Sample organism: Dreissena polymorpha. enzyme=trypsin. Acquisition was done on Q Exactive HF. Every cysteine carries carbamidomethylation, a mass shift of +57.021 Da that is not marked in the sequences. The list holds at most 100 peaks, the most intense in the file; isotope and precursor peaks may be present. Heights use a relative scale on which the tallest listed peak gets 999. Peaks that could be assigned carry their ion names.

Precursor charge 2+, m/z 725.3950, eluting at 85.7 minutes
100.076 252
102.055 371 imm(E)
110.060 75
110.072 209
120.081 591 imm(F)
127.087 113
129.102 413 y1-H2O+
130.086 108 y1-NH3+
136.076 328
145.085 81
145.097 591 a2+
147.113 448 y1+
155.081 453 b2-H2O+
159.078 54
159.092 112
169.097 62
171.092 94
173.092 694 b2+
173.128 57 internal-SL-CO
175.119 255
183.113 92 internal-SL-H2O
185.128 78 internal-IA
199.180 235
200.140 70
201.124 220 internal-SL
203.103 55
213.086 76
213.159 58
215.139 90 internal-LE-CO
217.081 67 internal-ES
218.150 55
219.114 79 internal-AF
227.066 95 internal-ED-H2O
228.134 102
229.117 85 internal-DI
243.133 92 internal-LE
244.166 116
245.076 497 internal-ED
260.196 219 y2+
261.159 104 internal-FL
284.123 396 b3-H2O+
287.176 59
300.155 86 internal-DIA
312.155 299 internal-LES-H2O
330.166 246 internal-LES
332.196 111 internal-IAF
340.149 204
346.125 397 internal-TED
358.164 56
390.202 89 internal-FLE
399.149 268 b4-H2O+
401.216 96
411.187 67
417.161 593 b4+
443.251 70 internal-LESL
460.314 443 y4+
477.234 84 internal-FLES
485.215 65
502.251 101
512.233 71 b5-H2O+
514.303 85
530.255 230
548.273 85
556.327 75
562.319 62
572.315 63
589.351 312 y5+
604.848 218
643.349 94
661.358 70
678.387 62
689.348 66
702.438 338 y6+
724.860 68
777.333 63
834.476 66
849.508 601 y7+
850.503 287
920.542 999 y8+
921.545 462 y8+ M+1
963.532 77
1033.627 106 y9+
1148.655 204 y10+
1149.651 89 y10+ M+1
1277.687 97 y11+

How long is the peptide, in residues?
It contains 13 residues.

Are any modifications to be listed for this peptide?
No, none to report.

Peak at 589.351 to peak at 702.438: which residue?
The residue mass of leucine or isoleucine (L/I) is 113.084, which matches the gap of 113.087.

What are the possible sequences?
ATEDIAFLESLIK
Conf.: confident